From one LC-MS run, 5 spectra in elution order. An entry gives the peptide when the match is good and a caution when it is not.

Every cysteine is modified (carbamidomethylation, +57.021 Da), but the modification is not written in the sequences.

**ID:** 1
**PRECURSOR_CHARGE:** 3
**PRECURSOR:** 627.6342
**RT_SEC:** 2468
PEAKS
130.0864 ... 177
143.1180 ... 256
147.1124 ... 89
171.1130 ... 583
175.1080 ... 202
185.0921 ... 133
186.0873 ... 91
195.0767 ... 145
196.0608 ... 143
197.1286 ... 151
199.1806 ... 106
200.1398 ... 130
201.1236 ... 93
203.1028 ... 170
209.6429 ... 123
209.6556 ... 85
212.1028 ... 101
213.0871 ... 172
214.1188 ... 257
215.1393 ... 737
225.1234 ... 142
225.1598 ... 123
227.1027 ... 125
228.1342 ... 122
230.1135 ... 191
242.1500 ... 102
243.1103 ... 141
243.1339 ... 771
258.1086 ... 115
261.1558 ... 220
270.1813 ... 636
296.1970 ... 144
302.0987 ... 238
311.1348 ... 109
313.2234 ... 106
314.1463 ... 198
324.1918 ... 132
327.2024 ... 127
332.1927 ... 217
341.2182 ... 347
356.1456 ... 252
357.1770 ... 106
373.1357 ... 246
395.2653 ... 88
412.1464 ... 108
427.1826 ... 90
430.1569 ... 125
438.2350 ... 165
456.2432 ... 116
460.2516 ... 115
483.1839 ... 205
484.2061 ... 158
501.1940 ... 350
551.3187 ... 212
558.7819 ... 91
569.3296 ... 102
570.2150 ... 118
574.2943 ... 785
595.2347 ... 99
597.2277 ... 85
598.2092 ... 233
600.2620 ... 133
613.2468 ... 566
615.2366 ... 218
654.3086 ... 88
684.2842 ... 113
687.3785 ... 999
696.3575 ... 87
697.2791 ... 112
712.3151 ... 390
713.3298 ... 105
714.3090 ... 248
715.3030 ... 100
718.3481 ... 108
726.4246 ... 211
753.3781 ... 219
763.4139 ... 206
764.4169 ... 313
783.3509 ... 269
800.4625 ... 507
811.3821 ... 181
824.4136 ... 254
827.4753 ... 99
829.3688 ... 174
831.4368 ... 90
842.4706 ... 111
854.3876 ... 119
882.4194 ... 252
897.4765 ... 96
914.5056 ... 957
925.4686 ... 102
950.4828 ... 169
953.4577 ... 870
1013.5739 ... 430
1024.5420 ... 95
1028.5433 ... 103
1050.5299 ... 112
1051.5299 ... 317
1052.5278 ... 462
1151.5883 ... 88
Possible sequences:
  VAVAPEEGAEVVN[Deamidated]GEAGANP (90%)
Modifications: deamidation on N13
Precursor error: +0.4 ppm
Assigned peaks: {"y2": 230.11, "y9": 829.37, "b2": 171.11, "b3": 270.18, "b4": 341.22, "b7": 696.36, "b8": 753.38, "b9": 824.41, "b10": 953.46, "b11": 1052.53, "b12": 1151.59, "y2-H2O": 212.10, "y2-NH3": 213.09, "a2": 143.12, "a4": 313.22, "a10": 925.47}

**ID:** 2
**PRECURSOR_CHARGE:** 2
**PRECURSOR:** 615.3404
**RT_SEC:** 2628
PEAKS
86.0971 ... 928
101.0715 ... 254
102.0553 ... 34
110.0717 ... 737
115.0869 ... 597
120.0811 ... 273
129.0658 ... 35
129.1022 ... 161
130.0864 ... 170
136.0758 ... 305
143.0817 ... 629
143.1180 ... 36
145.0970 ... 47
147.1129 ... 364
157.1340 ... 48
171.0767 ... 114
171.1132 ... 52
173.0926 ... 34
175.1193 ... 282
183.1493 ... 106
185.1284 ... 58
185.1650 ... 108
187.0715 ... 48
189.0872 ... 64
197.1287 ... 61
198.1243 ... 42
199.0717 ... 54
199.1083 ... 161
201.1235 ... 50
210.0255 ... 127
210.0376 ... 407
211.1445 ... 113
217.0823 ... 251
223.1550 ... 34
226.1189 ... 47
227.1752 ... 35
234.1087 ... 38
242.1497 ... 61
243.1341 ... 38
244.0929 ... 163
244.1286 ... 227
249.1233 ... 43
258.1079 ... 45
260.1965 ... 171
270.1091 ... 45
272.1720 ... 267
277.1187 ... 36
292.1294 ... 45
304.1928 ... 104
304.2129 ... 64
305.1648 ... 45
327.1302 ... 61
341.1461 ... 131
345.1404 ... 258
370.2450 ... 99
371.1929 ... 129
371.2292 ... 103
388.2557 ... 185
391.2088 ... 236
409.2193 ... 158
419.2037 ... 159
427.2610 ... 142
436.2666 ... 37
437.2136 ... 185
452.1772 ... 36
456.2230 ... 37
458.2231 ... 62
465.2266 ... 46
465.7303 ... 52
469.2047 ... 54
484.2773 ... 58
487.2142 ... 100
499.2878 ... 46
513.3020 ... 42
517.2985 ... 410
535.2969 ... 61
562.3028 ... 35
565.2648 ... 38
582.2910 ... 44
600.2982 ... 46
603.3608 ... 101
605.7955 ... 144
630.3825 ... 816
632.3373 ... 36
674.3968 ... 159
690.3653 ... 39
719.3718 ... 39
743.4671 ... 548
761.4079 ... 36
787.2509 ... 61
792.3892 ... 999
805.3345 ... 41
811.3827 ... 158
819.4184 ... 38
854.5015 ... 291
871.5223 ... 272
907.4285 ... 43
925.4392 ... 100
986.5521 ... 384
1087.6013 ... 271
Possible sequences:
  AATDQILEQLK (99%)
Modifications: none
Precursor error: -0.1 ppm
Assigned peaks: {"y1": 147.11, "y2": 260.20, "y3": 388.26, "y4": 517.30, "y5": 630.38, "y6": 743.47, "y7": 871.52, "y7^2": 436.27, "y8": 986.55, "y9": 1087.60, "b2": 143.08, "b3": 244.13, "b5": 487.21, "b6": 600.30, "y1-H2O": 129.10, "y1-NH3": 130.09, "y3-H2O": 370.25, "y3-NH3": 371.23, "y4-H2O": 499.29, "y7-NH3": 854.50, "y7-H2O^2": 427.26, "y9-H2O^2": 535.30, "b3-H2O": 226.12, "b4-H2O": 341.15, "b5-H2O": 469.20, "b6-H2O": 582.29, "a2": 115.09, "internal AT-CO": 145.10, "internal AT": 173.09, "internal TD-CO": 189.09, "internal TD-H2O": 199.07, "internal TD": 217.08, "internal IL": 227.18, "internal QI": 242.15, "internal LE": 243.13, "internal DQ": 244.09, "internal EQ": 258.11, "internal TDQ-H2O": 327.13, "internal TDQ": 345.14, "internal LEQ": 371.19, "internal TDQI": 458.22, "internal QILE": 484.28, "Imm-L/I": 86.10, "Imm-Q": 101.07, "Imm-E": 102.06}

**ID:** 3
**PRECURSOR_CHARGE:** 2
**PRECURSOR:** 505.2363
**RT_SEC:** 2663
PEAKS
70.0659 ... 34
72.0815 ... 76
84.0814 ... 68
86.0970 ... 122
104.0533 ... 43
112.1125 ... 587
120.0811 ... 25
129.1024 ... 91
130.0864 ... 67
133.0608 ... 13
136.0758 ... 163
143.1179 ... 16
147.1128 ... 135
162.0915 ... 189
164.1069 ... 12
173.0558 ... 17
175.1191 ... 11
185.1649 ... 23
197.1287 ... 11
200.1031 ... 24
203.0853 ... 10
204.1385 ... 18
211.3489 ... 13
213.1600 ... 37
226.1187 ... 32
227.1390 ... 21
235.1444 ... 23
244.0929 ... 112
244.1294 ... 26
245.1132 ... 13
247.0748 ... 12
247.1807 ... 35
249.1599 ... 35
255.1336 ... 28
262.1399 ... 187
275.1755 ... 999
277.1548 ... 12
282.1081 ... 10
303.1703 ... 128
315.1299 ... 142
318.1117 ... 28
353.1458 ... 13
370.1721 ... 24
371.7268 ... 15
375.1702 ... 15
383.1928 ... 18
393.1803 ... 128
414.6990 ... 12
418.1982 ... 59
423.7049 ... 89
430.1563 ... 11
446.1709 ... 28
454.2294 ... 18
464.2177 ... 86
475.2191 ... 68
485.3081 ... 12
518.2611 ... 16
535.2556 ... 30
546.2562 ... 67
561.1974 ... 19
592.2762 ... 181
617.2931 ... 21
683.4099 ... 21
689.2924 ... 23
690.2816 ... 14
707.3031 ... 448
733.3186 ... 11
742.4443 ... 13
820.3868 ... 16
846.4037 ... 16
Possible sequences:
  [Delta:H(2)C(2)]-YLDGAAMDK (75%)
Assigned peaks: {"y1": 147.11, "y2": 262.14, "y3": 393.18, "y4": 464.22, "y5": 535.26, "y6": 592.28, "y7": 707.30, "y8": 820.39, "b2": 303.17, "b3": 418.20, "b4": 475.22, "b5": 546.26, "b6": 617.29, "y1-H2O": 129.10, "y1-NH3": 130.09, "y2-H2O": 244.13, "y2-NH3": 245.11, "y3-H2O": 375.17, "y7-H2O": 689.29, "y7-NH3": 690.28, "a1": 162.09, "a2": 275.18, "a5": 518.26, "internal DG": 173.06, "internal GAA": 200.10, "internal AM": 203.09, "internal DGA": 244.09, "internal MD": 247.07, "internal DGAA": 315.13, "internal AMD": 318.11, "Imm-K-NH3": 84.08, "Imm-L/I": 86.10, "Imm-M": 104.05, "Imm-Y": 136.08}

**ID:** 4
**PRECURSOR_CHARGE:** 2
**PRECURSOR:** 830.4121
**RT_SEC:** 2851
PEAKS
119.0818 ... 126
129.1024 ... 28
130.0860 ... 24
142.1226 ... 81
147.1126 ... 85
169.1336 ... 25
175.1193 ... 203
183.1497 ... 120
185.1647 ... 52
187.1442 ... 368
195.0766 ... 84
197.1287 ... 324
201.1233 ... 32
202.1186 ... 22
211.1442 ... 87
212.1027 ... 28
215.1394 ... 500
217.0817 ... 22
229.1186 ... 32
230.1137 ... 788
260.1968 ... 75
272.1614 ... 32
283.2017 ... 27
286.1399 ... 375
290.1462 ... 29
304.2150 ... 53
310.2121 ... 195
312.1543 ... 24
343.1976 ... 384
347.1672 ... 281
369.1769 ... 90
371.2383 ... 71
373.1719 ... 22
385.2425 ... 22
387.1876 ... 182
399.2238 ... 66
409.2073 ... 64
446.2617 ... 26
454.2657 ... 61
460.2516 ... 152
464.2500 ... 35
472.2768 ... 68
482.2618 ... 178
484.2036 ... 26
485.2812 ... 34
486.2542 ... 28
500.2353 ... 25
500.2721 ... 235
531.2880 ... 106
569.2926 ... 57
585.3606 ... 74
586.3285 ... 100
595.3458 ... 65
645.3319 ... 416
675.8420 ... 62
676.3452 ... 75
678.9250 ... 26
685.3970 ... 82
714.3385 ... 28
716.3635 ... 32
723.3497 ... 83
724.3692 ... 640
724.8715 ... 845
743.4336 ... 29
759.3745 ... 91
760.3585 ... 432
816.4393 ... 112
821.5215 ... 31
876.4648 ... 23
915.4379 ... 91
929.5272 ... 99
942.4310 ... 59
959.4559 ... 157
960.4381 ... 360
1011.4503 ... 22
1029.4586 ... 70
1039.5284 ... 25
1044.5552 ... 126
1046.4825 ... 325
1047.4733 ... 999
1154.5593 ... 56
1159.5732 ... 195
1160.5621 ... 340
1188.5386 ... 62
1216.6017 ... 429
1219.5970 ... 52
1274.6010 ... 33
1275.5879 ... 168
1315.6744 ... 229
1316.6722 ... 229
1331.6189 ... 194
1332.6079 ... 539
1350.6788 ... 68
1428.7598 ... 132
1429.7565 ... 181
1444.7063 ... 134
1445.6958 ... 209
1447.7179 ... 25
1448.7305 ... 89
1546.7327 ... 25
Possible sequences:
  ITLGDLSEAN[Deamidated]NALGDR (98%)
Modifications: deamidation on N10
Precursor error: -0.9 ppm
Assigned peaks: {"y1": 175.12, "y2": 290.15, "y3": 347.17, "y4": 460.25, "y5": 531.29, "y6": 645.33, "y7": 760.36, "y9": 960.44, "y10": 1047.47, "y11": 1160.56, "y12": 1275.59, "y13": 1332.61, "y14": 1445.70, "y14^2": 723.35, "y15": 1546.73, "b2": 215.14, "b4": 385.24, "b5": 500.27, "y9-H2O": 942.43, "y10-H2O": 1029.46, "y14-H2O^2": 714.34, "b2-H2O": 197.13, "b3-H2O": 310.21, "b5-H2O": 482.26, "b6-H2O": 595.35, "a2": 187.14, "a5": 472.28, "internal LS": 201.12, "internal SE": 217.08, "internal DL": 229.12, "internal TLG": 272.16, "internal LGD": 286.14, "internal GDLS": 373.17, "internal TLGD": 387.19, "internal LGDL": 399.22}

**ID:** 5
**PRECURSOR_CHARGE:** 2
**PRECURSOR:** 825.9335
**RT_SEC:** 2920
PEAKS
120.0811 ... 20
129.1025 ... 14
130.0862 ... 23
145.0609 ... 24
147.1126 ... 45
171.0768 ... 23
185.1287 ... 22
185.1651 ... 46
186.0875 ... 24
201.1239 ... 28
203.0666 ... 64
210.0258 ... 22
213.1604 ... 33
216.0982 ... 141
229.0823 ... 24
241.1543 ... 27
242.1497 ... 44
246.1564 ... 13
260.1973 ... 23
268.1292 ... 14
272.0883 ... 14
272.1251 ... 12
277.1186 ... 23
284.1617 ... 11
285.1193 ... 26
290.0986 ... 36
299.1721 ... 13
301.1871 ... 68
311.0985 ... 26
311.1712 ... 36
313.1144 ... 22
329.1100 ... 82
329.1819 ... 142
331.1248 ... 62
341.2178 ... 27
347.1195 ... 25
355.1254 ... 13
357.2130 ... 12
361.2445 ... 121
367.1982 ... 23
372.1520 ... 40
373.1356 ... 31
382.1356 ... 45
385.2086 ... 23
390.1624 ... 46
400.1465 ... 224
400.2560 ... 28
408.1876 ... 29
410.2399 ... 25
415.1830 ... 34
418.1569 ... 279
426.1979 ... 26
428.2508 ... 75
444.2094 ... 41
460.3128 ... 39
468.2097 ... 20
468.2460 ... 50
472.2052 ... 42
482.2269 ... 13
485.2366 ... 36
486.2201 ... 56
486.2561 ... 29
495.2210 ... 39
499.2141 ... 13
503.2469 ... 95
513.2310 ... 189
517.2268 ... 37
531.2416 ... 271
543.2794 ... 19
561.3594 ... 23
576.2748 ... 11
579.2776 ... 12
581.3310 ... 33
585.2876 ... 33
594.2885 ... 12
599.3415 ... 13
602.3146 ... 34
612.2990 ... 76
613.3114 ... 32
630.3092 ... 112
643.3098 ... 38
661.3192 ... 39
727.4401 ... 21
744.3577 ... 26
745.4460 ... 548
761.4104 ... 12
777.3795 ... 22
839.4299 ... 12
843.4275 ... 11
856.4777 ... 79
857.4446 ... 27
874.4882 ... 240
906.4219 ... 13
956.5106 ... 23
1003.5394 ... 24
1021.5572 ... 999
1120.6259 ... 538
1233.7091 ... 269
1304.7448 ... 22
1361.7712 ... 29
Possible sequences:
  SDSGALVFEPSTVTIK (99%)
Modifications: none
Precursor error: +0.7 ppm
Assigned peaks: {"y1": 147.11, "y2": 260.20, "y3": 361.24, "y4": 460.31, "y5": 561.36, "y7": 745.45, "y8": 874.49, "y9": 1021.56, "y10": 1120.63, "y11": 1233.71, "y12": 1304.74, "y13": 1361.77, "b2": 203.07, "b3": 290.10, "b4": 347.12, "b5": 418.16, "b6": 531.24, "b7": 630.31, "b8": 777.38, "b9": 906.42, "y1-H2O": 129.10, "y1-NH3": 130.09, "y7-H2O": 727.44, "y8-H2O": 856.48, "y9-H2O": 1003.54, "b3-H2O": 272.09, "b4-H2O": 329.11, "b5-H2O": 400.15, "b6-H2O": 513.23, "b7-H2O": 612.30, "a5": 390.16, "a6": 503.25, "a7": 602.31, "internal SG": 145.06, "internal AL": 185.13, "internal LV-CO": 185.17, "internal TV": 201.12, "internal LV": 213.16, "internal SGA": 216.10, "internal GAL": 242.15, "internal FE": 277.12, "internal SGAL": 329.18, "internal DSGA": 331.12, "internal GALV": 341.22, "internal PSTV": 385.21, "internal EPST": 415.18, "internal PSTVT": 486.26, "internal PSTVTI": 599.34, "Imm-F": 120.08}

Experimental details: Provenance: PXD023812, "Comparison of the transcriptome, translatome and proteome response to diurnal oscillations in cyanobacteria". The sample analysed here came from Synechocystis sp. PCC 6803 substr. GT-I. Protein digestion was performed with trypsin. The instrument was Q Exactive HF, and the fragmentation method was HCD.